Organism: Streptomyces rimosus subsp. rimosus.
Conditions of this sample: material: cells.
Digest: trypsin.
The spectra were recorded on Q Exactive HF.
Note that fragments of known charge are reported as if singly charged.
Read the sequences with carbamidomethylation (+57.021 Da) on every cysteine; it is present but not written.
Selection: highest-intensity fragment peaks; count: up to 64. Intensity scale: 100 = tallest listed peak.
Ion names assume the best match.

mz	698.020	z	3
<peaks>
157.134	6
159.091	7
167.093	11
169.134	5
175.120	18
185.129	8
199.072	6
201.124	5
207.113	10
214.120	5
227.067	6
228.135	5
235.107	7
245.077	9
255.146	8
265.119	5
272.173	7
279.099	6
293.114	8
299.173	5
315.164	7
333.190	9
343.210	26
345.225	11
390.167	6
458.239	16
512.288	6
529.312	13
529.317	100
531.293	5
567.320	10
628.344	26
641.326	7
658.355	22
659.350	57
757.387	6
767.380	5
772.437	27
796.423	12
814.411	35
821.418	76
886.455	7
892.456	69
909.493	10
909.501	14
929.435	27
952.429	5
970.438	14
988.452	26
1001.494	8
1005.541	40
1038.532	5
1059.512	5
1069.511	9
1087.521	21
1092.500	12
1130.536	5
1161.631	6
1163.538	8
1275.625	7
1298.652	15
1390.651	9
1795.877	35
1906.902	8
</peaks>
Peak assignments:
y1 +R	175.120
y3 +TG	333.190
y5 +PV	529.312
y6 +E	658.355
y7 +Y	821.418
y8 +A	892.456
y9 +L	1005.541
y11 +GV	1161.631
b3 +AAA	214.120
b4 +T	315.164
b11	988.452
b12 +V	1087.521
y5-NH3	512.288
y6-NH3	641.326
b11-H2O	970.438
b12-H2O	1069.511
internal YEP	390.167
Imm-W	159.091
Call: AAATTQGSGWGVLAYEPVTGR (prob. 99%)
Formula: C92H142N26O30; Organism: Streptomyces rimosus; Measured neutral mass: 2091.038 Da; Order not shown by the fragments: T5-W10, P17-V18, T19-G20